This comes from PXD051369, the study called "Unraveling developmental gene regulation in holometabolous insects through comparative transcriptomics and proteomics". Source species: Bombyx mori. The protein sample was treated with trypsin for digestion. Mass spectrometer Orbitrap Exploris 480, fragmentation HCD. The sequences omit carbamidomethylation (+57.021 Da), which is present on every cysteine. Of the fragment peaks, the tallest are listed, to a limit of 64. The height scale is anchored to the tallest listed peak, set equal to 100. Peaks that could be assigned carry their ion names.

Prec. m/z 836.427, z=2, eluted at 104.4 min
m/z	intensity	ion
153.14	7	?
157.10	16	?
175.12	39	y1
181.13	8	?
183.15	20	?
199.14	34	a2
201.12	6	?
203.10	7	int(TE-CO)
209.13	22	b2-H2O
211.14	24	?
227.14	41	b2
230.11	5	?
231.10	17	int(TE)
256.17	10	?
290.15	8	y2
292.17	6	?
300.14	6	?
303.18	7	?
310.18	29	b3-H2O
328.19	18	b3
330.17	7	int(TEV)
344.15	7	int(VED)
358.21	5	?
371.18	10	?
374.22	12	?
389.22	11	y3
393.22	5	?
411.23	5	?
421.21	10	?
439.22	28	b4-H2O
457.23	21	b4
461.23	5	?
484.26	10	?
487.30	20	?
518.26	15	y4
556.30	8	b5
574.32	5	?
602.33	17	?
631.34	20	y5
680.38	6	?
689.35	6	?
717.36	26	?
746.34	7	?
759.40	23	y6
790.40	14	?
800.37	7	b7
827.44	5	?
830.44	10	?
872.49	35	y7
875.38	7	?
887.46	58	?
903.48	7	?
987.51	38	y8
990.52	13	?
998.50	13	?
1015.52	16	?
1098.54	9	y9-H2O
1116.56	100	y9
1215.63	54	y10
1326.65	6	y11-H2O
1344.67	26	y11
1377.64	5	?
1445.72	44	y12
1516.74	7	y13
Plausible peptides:
1. (ac)-LATEVEDLQLEVDR (confidence 85%)
Chemical formula: C71H118N18O28 | Calculated monoisotopic mass: 1670.8363 Da | Share of listed intensity explained: 63% | Cleavages seen: 13 of 13 | Neutral mass: 1670.839 Da | Stretches of unproven order: none